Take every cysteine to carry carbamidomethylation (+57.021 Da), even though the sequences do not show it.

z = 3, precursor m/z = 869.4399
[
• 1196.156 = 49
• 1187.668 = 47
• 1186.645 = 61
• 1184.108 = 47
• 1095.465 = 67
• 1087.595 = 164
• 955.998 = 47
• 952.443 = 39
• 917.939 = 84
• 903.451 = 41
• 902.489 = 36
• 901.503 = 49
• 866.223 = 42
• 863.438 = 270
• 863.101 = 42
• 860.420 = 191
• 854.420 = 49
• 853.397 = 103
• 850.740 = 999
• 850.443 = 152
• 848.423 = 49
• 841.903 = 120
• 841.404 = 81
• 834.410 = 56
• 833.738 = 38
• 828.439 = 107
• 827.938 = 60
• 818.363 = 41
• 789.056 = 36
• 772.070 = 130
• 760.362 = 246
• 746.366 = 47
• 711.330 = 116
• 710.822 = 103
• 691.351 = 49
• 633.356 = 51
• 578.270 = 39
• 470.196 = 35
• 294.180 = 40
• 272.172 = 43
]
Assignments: 901.503 = y8; 1087.595 = y9 +W; 1186.645 = y10 +V; 827.938 = y14^2+; 955.998 = y16^2+ +QQ; 772.070 = y20^3+; 952.443 = b8; 710.822 = b12^2+; 760.362 = b13^2+ +V; 853.397 = b14^2+ +W; 917.939 = b15^2+ +E; 863.438 = parent-H2O^3+; 711.330 = b12^2+ M+1; 828.439 = y14^2+ M+1
Suggested sequence: YETSSKQQPSFHVWEGLNLISR
Match confidence: good
Other candidates: n/a
Modified residues: none | Explained intensity: 39% | Backbone bonds with an ion: 7 of 21 | Observed mass: 2605.298 Da | Order taken from the database: Y1-E2, T3-K6, P9-H12, G16-R22

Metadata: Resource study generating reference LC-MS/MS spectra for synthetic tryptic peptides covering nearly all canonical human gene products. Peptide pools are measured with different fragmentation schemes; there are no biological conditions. Experimental condition: run type: standard. These are HCD spectra. Material: synthetic peptides.